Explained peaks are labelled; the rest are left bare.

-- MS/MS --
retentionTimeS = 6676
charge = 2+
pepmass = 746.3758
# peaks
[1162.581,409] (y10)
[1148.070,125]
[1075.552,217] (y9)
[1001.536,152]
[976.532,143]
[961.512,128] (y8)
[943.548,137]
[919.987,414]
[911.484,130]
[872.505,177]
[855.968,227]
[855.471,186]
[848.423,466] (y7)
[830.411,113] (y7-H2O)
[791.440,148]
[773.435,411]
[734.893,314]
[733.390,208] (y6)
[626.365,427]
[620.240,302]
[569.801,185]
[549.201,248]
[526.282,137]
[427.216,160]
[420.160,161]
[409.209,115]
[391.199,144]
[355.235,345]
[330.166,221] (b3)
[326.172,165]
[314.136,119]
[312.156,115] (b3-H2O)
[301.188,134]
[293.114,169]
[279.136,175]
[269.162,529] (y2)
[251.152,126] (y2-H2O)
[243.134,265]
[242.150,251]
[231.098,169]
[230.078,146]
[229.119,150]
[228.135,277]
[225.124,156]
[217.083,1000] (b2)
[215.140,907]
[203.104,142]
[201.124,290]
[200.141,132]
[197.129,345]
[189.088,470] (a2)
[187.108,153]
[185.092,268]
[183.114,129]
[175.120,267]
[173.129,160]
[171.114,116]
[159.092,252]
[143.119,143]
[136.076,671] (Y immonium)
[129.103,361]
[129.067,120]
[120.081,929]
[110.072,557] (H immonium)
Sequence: SEISNLDTSYLHL
How sure: 99%
Mods: none
Monoisotopic mass: 1490.7253 Da
Cleavages seen: 7 of 12
From protein: ZP domain-containing protein (NEMVEDRAFT_v1g245496, A7SIJ9)
Protein's organism: Nematostella vectensis
Precursor neutral mass: 1490.737 Da
Cleavage: one end was not made by the enzyme
Order not fixed by the main ion series: S1-E2, T8-L11, H12-L13

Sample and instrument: This one is from Nematostella vectensis. Sample conditions: material: whole polyps (3 females pooled); strain: North Carolina population; treatment: control (20 °C, normal conditions). Digestion protease: trypsin. MS/MS on Q Exactive, fragmentation by HCD.